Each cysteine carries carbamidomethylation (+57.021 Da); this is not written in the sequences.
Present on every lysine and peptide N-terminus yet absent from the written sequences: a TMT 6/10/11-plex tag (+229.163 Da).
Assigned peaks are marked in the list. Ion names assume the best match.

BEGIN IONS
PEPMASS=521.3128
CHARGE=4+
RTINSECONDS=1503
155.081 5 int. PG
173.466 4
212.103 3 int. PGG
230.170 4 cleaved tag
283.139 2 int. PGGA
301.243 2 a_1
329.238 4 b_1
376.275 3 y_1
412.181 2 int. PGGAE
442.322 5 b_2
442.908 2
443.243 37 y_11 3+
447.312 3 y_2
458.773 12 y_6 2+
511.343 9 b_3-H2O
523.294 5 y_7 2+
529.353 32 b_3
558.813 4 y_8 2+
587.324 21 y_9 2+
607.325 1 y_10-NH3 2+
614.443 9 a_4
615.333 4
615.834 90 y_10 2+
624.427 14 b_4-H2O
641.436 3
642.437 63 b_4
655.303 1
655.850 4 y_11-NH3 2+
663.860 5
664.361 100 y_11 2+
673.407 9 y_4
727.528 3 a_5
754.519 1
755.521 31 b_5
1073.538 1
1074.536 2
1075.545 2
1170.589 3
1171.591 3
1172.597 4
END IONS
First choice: VLSLLPGGAESRPEAK
Reliability: confident, 99%
Molecular formula: C87[13C]8H162N22[15N]2O27 | Precursor error: -1.4 ppm | Cleavages seen: 13 of 15 | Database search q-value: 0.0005 | Observed mass: 2081.222 Da

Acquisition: Origin (species): Thermochaetoides thermophila. Sample details: strain: CGMCC 3.17990; material: mycelium; medium: CCM medium; time: 3 days growth; temperature: 30, 50 and 55 °C mixed in one TMT set; fraction: 18. The enzyme used for digestion was trypsin. Recorded with HCD fragmentation (instrument: Q Exactive Plus).